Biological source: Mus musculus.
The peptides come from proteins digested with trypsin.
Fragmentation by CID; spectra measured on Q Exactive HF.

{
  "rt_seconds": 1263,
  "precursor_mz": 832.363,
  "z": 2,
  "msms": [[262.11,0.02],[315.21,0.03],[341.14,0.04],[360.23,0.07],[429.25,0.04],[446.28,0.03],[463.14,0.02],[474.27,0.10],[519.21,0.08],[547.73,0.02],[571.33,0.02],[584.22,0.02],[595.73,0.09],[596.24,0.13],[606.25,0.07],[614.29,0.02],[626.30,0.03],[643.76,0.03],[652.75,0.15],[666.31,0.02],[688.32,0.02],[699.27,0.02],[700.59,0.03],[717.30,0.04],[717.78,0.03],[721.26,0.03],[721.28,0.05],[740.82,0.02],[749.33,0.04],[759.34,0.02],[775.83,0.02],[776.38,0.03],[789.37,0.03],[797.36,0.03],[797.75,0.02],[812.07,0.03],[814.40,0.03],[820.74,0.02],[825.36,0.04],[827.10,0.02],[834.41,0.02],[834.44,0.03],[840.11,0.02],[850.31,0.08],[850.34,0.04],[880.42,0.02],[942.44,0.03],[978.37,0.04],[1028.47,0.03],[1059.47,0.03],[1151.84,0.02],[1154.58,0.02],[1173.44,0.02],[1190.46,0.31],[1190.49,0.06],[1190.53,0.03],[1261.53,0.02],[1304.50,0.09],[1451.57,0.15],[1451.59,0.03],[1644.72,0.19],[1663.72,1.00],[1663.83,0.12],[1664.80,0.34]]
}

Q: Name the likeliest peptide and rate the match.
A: LVFNPDQEDSDGDGR
Probability: 0.99

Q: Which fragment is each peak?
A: precursor 1663.72, y11 1190.46, y13 1451.57, y12++ 652.75, y11++ isotope 596.24, b4 474.27, y11++ 595.73, y12 1304.50, y8 850.31, y5 519.21, b3 360.23, y6 606.25, y7 721.28, y9 978.37, a4 446.28, b7 814.40, y13-NH3++ 717.78, y14++ 775.83, b5 571.33, y11-NH3 1173.44

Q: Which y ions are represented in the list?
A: y5, y6, y7, y8, y9, y11, y12, y13 and y14.

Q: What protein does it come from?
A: Thrombospondin-2 (Thbs2, Q03350), residues 914 to 928.

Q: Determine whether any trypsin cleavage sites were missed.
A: It has none.